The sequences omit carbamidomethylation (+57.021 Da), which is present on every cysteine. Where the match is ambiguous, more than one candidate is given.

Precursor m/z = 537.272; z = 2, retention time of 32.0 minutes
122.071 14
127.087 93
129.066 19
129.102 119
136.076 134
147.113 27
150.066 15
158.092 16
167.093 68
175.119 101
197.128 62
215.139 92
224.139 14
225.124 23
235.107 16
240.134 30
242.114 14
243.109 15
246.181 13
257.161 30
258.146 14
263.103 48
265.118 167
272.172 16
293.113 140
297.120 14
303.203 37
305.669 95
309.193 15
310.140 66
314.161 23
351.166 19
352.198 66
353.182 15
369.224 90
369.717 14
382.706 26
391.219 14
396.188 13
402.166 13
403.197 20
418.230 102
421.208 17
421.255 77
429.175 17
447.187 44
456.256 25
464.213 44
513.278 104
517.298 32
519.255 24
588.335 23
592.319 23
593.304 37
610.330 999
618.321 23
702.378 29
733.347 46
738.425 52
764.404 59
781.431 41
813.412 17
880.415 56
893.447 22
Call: [+43.0058]-YEKPGSPPR - 75%; YEK[+43.0058]PGSPPR - 25%
The peaks do not settle the modification site.
Assigned peaks for the first candidate: 175.119 y1, 272.172 y2, 369.224 y3, 456.256 y4, 513.278 y5, 610.330 y6, 305.669 y6^2, 738.425 y7, 369.717 y7^2, 464.213 b3, 158.092 y1-NH3, 352.198 y3-NH3, 592.319 y6-H2O, 593.304 y6-NH3, 447.187 b3-NH3, 240.134 int EK-H2O, 242.114 int PGS, 258.146 int EK, 136.076 immonium Y

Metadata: Biological source: Homo sapiens. The sample: clinical group: histologically normal; time: fetal; material: placenta; extract: basic reversed-phase peptide fractionation; method: basic reversed-phase fractionation, LTQ Orbitrap Elite; fraction: 05. The peptides come from proteins digested with trypsin. MS/MS fragmentation: HCD.